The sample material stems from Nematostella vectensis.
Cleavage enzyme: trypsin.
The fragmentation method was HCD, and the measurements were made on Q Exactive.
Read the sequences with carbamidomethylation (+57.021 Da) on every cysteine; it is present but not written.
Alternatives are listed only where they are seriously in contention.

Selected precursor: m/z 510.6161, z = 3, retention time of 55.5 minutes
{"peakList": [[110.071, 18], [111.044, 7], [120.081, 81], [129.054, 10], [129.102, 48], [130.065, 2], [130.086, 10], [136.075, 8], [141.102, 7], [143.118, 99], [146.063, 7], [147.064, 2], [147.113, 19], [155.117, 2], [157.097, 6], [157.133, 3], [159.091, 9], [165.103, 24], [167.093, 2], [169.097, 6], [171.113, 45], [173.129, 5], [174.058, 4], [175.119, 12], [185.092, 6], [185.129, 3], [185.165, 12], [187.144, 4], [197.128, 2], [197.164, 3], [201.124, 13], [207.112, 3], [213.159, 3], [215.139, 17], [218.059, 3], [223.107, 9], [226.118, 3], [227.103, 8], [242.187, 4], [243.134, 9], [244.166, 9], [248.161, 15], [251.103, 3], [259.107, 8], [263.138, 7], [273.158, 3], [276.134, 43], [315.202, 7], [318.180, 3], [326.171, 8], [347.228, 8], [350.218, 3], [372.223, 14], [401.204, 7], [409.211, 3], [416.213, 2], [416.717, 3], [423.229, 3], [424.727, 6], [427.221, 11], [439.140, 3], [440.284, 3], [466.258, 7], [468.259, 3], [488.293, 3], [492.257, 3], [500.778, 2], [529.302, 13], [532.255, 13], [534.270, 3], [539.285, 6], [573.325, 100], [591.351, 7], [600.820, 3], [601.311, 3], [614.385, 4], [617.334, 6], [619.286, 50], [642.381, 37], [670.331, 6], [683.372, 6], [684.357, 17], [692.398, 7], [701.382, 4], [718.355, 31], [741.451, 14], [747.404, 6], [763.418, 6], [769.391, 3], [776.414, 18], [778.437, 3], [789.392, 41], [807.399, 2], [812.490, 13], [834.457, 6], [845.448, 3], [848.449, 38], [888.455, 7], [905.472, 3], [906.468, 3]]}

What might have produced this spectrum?
KIASEIVAVSCGPAK - near certain

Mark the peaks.
147.113 y1
315.202 y3
372.223 y4
532.255 y5
619.286 y6
718.355 y7
789.392 y8
888.455 y9
701.382 y14^2
242.187 b2
529.302 b5
642.381 b6
741.451 b7
812.490 b8
129.102 y1-H2O
130.086 y1-NH3
201.124 y2-NH3
683.372 b14-H2O^2
614.385 a6
226.118 int. GPA
401.204 int. IASE